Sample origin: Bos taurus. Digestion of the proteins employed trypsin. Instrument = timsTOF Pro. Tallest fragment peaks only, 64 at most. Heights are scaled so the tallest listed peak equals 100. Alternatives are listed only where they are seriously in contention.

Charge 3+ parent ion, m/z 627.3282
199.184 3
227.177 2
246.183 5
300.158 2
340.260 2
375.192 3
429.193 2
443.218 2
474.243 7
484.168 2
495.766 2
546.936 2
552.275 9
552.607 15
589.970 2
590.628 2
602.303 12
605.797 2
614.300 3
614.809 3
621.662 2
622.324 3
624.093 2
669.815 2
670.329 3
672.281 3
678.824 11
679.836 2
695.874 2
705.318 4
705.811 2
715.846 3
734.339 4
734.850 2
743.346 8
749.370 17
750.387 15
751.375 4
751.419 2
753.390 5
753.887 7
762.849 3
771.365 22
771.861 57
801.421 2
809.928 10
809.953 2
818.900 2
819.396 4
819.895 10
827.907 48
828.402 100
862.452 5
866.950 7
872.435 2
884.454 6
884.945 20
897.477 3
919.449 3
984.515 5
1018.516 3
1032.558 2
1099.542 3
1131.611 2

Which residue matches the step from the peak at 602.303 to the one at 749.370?
The observed gap, 147.067, agrees with the residue mass of phenylalanine (F), 147.068.

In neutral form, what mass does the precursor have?
1878.963 Da, the result of (m/z minus 1.00728) times 3.

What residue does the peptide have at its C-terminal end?
Arginine (R)

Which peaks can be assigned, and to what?
474.24 (y4), 602.30 (y5), 749.37 (y6), 375.19 (y6++), 862.45 (y7), 1032.56 (y9), 695.87 (y12++), 753.39 (y13++), 809.93 (y14++), 866.95 (y15++), 919.45 (b8), 1018.52 (b9), 1131.61 (b10), 801.42 (y14-NH3++), 621.66 (precursor-NH3+++), 753.89 (y13++ M+1)

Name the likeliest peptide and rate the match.
FNLDTEKAVIFQNNAR [secure]

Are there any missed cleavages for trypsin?
Missed cleavages: 1; C-terminal to K7.